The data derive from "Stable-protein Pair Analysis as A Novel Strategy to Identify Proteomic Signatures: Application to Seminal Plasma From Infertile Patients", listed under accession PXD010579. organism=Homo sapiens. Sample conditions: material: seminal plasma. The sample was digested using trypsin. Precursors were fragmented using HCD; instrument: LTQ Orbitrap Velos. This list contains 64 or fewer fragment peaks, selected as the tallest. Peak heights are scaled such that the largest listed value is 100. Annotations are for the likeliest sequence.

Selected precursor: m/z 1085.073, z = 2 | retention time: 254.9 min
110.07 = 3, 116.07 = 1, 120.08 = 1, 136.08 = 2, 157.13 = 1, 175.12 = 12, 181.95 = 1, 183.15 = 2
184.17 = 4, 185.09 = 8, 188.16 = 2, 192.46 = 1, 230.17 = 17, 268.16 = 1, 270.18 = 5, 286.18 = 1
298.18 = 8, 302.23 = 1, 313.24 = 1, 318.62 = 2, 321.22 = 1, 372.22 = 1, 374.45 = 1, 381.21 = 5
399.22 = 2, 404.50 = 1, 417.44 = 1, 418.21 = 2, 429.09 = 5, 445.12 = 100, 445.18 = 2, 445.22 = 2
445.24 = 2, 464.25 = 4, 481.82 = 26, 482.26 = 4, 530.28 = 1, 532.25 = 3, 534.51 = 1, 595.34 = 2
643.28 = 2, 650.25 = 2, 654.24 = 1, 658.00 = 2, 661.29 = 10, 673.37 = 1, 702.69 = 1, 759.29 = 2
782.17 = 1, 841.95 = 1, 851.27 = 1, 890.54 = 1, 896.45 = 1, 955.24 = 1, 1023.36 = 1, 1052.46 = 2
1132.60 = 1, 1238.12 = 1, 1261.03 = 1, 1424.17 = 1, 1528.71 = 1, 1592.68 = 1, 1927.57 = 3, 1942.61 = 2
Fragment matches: whole tag = 230.17 | y1 = 175.12 | y5 = 661.29 | b2 = 185.09 | b3 = 298.18 | a3 = 270.18 | b4-H2O = 381.21 | b5-H2O = 482.26 | y4 = 532.25 | Imm-Y = 136.08 | b4 = 399.22 | b6-H2O = 595.34 | y8 = 1052.46 | y3 = 418.21 | y6-NH3 = 759.29 | y5-H2O = 643.28 | Imm-F = 120.08 | internal ALT = 286.18 | internal ALT-H2O = 268.16
Rank 1: [+42.0106]-AALTTLFK[+229.1629]YIDENQDR
Assignment confidence: high, 99%
Elemental formula: C94[13C]4H154N23[15N]O31
Cleavages seen: 8 of 15
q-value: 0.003
Organism: Homo sapiens
Neutral mass: 2168.131 Da
Order not shown by the fragments: A1-A2, T5-K8, Y9-D11, Q14-D15